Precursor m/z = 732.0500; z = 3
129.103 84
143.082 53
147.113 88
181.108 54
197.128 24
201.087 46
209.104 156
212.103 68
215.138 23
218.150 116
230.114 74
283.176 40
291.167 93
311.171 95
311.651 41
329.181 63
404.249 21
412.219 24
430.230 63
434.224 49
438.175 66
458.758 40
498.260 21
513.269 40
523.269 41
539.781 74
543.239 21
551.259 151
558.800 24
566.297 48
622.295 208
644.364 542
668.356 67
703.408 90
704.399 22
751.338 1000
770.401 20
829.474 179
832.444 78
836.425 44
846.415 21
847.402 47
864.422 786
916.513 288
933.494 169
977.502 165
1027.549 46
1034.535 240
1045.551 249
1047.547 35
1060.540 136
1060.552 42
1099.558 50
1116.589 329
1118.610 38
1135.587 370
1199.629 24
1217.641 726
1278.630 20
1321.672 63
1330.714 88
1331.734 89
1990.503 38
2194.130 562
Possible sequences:
1) HANDLAEIITAESGKPLSEAK, secure
Modifications: none; Elemental formula: C94H156N26O34; Calculated mass: 2193.1277 Da; Precursor mass error: +0.2 ppm; Share of listed intensity explained: 77%; Cleavages seen: 15 of 20; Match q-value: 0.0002; Protein: Succinate-semialdehyde dehydrogenase, mitochondrial (LOC113497954, A0A7E5VZ48); Residues: 102-122; Organism: Trichoplusia ni; Precursor neutral mass: 2193.128 Da; Order taken from the database: H1-A2, N3-D4, G14-K15, P16-L17, S18-E19
Ion assignments: 147.113 is y1, 218.150 is y2, 434.224 is y4, 644.364 is y6, 829.474 is y8, 916.513 is y9, 458.758 is y9 2+, 1045.551 is y10, 1116.589 is y11, 558.800 is y11 2+, 1217.641 is y12, 1330.714 is y13, 209.104 is b2, 438.175 is b4, 551.259 is b5, 622.295 is b6, 311.651 is b6 2+, 751.338 is b7, 864.422 is b8, 977.502 is b9, 539.781 is b10 2+, 1278.630 is b12, 129.103 is y1-H2O, 329.181 is y3-H2O, 1027.549 is y10-H2O, 1099.558 is y11-NH3, 1199.629 is y12-H2O, 846.415 is b8-H2O, 847.402 is b8-NH3, 1060.540 is b10-H2O, 566.297 is b11-H2O 2+, 181.108 is a2, 836.425 is a8, 2194.130 is precursor, 197.128 is internal-IT-H2O, 201.087 is internal-AE, 215.138 is internal-IT, 283.176 is internal-GKP, 498.260 is internal-PLSEA

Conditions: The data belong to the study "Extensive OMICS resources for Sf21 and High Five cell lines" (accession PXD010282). Organisms in this study: Spodoptera frugiperda and Trichoplusia ni. The sample: strain: High Five; material: cells; extract: tryptic peptides, high pH reversed-phase prefractionated; method: MaxQuant Andromeda peak list, HCD FTMS. The digesting enzyme was trypsin. The software merged each recognised isotope cluster into one peak at charge 1.